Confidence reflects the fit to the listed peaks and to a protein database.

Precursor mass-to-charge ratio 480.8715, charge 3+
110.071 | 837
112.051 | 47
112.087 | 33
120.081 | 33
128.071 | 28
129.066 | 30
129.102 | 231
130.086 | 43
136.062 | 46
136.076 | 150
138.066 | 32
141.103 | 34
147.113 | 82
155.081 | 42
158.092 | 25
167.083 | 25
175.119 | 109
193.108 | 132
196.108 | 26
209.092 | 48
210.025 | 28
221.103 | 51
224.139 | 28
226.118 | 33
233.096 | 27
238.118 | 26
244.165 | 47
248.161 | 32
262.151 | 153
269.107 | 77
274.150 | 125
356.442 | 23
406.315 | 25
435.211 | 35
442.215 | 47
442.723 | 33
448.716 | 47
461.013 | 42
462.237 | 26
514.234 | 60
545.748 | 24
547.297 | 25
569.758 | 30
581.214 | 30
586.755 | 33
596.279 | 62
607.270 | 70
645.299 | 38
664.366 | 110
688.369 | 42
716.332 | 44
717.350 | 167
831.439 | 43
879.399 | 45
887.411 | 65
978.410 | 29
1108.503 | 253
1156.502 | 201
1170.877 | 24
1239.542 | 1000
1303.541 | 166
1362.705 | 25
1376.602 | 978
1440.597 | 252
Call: HMEM(ox)YADRESR
Chance of being right: 70%
Also possible: HM(ox)EMYADRESR (prob. 30%)
Localization is not certain.
From protein: Acetyl-CoA carboxylase 1 (ACACA, Q13085)
Protein positions: 2104-2114
Observed mass: 1439.593 Da
Labelled peaks for the first candidate:
imm(H)	110.071
imm(R-NH3)	112.087
imm(Y)	136.076
y1-NH3	158.092
y1	175.119
y2	262.151
b2	269.107
y4++	274.150
y7++	448.716
y4	547.297
y9++	586.755
y5-NH3	645.299
y6-NH3	716.332
y7-NH3	879.399
y9-CH4SO	1108.503
y10-CH4SO	1239.542
y10	1303.541
precursor	1440.597

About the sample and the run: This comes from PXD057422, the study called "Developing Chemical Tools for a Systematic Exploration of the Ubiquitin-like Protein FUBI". Species sampled: Homo sapiens. Sample details: strain: HEK293T; material: cell lysate pulldown; extract: neutravidin affinity pulldown. Protease for the digest: trypsin. These spectra were measured on Orbitrap Exploris 480. Fragments with a clear isotope pattern were recalculated as singly charged ions.